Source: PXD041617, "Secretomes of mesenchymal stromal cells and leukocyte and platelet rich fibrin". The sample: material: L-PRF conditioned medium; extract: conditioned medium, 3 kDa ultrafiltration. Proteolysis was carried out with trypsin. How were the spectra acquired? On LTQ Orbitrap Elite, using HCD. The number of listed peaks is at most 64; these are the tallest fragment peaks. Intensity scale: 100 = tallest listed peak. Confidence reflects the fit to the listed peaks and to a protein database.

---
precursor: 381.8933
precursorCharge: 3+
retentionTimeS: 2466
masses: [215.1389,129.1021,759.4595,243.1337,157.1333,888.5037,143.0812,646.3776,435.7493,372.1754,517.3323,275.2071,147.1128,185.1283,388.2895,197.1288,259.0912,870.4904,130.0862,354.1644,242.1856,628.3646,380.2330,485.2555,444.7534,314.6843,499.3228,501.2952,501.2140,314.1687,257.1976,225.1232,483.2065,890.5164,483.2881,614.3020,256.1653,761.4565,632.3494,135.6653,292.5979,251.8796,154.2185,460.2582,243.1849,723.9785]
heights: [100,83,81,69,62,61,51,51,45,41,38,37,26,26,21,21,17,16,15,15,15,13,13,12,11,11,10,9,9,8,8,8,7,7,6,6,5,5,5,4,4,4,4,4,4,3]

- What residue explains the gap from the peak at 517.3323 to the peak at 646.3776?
  The two peaks differ by 129.0453; this matches glutamate (E), residue mass 129.0426.

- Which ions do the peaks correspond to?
  147.1128 → y1+ +K
275.2071 → y2+ +K
388.2895 → y3+ +L
517.3323 → y4+ +E
646.3776 → y5+ +E
759.4595 → y6+ +L
380.2330 → y6++
888.5037 → y7+ +E
444.7534 → y7++
501.2952 → y8++ +L
143.0812 → b2+ +AA
256.1653 → b3+ +L
129.1021 → y1-H2O+
130.0862 → y1-NH3+
257.1976 → y2-H2O+
499.3228 → y4-H2O+
628.3646 → y5-H2O+
314.6843 → y5-H2O++
870.4904 → y7-H2O+
435.7493 → y7-H2O++
157.1333 → internal AL-CO
185.1283 → internal AL
215.1389 → internal LE-CO
225.1232 → internal LE-H2O
242.1856 → internal LK
243.1337 → internal LE
259.0912 → internal EE
314.1687 → internal ALE
354.1644 → internal ELE-H2O
372.1754 → internal ELE
501.2140 → internal ELEE

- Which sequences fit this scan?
  AALELEELKK
Chance of being right: 0.99

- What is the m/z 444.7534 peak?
  m/z 444.7534 is due to y7++, that is, the last 7 residues (ELEELKK), charge 2+.